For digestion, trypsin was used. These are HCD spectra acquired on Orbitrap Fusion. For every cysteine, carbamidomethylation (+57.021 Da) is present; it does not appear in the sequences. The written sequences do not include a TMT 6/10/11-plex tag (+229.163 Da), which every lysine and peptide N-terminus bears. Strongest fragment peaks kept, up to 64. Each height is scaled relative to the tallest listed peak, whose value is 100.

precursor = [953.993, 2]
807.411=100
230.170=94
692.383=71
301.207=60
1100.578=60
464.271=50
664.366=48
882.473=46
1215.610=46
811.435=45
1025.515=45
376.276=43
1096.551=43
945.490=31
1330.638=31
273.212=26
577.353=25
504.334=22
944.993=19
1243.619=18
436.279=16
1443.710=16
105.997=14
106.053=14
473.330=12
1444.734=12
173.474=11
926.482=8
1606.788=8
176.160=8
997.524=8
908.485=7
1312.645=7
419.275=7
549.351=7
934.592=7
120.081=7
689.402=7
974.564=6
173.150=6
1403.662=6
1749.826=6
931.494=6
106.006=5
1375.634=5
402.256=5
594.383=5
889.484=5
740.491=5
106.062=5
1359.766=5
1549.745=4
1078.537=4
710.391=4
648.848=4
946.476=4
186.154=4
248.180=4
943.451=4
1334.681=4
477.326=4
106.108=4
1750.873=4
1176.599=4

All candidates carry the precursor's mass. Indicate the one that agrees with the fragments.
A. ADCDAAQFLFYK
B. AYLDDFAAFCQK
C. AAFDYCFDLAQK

Candidate B, AYLDDFAAFCQK.

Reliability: 99%
Labelled peaks: y1 (376.28); y2 (504.33); y3 (664.37); y4 (811.44); y5 (882.47); y7 (1100.58); y8 (1215.61); y9 (1330.64); y10 (1443.71); y11 (1606.79); b1 (301.21); b2 (464.27); b3 (577.35); b4 (692.38); b5 (807.41); b7 (1025.52); b8 (1096.55); b9 (1243.62); b10 (1403.66); b8-H2O (1078.54); a1 (273.21); a2 (436.28); a7 (997.52); precursor-H2O(2+) (944.99); precursor-NH3(2+) (945.49); immonium F (120.08); tag ion (230.17)